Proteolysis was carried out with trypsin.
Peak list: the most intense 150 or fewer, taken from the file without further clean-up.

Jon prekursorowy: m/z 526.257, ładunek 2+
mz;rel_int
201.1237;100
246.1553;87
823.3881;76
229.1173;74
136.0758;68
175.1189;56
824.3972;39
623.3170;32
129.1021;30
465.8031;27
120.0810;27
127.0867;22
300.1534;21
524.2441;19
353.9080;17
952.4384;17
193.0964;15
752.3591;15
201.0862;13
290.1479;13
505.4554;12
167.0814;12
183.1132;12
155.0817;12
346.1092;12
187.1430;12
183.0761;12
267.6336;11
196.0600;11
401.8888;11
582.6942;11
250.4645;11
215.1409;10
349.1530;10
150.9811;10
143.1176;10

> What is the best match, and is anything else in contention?
VEAEVYDAR
Confidence in the match: 99%

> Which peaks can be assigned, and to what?
| m/z | ion |
|---|---|
| 136.0758 | Y immonium |
| 175.1189 | y1 |
| 183.0761 | int. EA-18 |
| 201.0862 | int. EA |
| 201.1237 | a2 |
| 229.1173 | b2 |
| 246.1553 | y2 |
| 300.1534 | b3 |
| 524.2441 | y4 |
| 623.3170 | y5 |
| 752.3591 | y6 |
| 823.3881 | y7 |
| 824.3972 | y7 iso1 |
| 952.4384 | y8 |

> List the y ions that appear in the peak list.
y1, y2, y4, y5, y6, y7 and y8.